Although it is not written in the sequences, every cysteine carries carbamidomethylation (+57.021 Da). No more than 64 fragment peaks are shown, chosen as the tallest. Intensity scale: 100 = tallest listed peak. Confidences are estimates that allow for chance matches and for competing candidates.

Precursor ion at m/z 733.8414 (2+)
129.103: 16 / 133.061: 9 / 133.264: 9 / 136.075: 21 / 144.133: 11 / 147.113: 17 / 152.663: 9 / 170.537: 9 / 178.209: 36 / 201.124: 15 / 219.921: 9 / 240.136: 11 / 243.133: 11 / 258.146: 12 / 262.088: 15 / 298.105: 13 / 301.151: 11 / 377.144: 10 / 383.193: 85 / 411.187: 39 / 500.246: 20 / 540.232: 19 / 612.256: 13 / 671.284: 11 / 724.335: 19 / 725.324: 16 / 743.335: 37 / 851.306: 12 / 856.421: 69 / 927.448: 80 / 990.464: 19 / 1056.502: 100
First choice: (-17.03)-QADIEALQDHSEK
Estimated confidence: 0.99
Other candidates: -
Mods: cyclisation to pyroglutamate on the N-terminus | Elemental formula: C61H95N17O25 | Observed mass: 1465.668 Da | Residues the ladder does not order: Q1-D3, Q8-D9, H10-E12
Peak assignments: 147.11 y1; 500.25 y4; 743.34 y6; 856.42 y7; 927.45 y8; 1056.50 y9; 298.11 b3; 411.19 b4; 540.23 b5; 129.10 y1-18; 258.15 y2-18; 383.19 a4; 725.32 parent-17^2+; 243.13 int IE

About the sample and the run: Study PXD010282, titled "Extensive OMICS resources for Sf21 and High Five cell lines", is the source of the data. Organisms in this study: Spodoptera frugiperda and Trichoplusia ni. Proteolysis was carried out with trypsin. Fragment m/z values are singly charged equivalents where a charge could be assigned, and as recorded otherwise.